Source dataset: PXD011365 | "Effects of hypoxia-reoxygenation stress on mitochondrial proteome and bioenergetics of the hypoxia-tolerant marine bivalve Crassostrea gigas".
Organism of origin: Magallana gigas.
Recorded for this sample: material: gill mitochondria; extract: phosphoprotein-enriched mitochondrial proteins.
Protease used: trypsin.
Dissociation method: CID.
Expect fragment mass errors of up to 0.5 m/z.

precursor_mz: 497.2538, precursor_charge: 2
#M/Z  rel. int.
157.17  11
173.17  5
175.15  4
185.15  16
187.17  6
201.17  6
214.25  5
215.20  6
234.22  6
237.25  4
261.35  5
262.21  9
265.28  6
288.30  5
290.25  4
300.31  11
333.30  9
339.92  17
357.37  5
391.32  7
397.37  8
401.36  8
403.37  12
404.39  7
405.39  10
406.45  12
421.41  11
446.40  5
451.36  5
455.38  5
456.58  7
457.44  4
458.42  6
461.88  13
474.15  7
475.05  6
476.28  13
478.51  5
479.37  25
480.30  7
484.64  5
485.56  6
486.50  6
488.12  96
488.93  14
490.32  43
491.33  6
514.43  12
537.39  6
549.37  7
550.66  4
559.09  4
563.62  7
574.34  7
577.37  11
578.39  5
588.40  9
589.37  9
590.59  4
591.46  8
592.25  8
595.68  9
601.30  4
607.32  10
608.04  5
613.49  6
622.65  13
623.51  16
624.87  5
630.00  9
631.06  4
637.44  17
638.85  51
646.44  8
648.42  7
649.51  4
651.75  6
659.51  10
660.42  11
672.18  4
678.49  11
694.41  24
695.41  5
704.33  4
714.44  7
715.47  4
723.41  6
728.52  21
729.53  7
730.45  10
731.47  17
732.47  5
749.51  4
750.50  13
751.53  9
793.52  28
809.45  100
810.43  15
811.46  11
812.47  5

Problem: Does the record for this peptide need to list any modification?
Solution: No, none to report.

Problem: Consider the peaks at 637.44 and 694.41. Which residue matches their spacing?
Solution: gap=56.97; residue=glycine (G); residue mass=57.02

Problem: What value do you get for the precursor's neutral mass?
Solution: By the relation M = (m/z − 1.00728) × 2, M is 992.493 Da.

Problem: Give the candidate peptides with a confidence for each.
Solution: ALDGFSLDR
Confidence in the match: near certain, 99%

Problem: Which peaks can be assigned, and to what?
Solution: y1 175.15, y2 290.25, y3 403.37, y4 490.32, y5 637.44, y6 694.41, y7 809.45, y7++ 405.39, y8++ 461.88, b2 185.15, b3 300.31, b7 704.33, a5 476.28, a2 or y1-H2O 157.17, p-H2O++ 488.12, y4 iso1 491.33, y6 iso1 695.41, y7 iso1 810.43

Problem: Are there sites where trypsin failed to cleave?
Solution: Zero.

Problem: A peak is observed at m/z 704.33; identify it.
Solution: m/z 704.33 is due to b7, that is, the first 7 residues (ALDGFSL), charge 1+.

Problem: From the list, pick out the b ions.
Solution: b2, b3 and b7.